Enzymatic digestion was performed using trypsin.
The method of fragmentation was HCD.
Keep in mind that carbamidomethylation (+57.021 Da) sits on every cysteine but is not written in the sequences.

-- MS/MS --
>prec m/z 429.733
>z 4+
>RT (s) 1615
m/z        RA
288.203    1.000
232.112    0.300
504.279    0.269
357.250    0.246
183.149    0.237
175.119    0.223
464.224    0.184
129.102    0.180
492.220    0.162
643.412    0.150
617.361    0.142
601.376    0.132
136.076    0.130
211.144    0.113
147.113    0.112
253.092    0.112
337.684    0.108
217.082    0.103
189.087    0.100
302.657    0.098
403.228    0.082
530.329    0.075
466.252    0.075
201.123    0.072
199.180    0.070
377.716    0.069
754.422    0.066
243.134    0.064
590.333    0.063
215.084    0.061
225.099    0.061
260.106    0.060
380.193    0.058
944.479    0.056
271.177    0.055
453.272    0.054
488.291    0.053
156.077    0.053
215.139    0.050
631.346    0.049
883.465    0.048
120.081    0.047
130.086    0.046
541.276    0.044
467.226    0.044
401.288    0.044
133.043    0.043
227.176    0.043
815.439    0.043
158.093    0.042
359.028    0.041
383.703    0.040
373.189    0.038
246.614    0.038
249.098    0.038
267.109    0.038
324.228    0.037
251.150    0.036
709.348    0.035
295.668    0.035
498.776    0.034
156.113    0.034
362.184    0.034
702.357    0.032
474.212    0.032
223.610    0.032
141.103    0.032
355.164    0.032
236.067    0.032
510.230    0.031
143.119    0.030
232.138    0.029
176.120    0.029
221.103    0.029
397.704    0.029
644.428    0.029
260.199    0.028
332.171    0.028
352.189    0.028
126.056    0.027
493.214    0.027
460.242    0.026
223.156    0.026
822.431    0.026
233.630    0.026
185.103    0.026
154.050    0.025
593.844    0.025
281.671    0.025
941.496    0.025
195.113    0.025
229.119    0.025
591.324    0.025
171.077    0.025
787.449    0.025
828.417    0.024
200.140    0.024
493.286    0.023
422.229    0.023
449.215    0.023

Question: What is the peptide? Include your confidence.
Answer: EKDHPILEHLTDIR
Confidence in the match: 99%

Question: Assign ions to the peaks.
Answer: 175.119: y1 | 288.203: y2 | 403.228: y3 | 504.279: y4 | 617.361: y5 | 754.422: y6 | 377.716: y6 2+ | 883.465: y7 | 498.776: y8 2+ | 510.230: b4 | 158.093: y1-NH3 | 271.177: y2-NH3 | 355.164: b3-H2O | 492.220: b4-H2O | 246.614: b4-H2O 2+ | 702.357: b6-H2O | 815.439: b7-H2O | 944.479: b8-H2O | 541.276: b9-H2O 2+ | 324.228: int PIL | 362.184: int LEH-H2O | 380.193: int LEH | 453.272: int PILE | 467.226: int HLTD | 590.333: int PILEH | 176.120: y1 M+1

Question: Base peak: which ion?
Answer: The annotation at m/z 288.203 is y2, which stands for the last 2 residues (IR), charge 1+.

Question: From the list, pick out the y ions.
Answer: y1, y2, y3, y4, y5, y6, y7 and y8.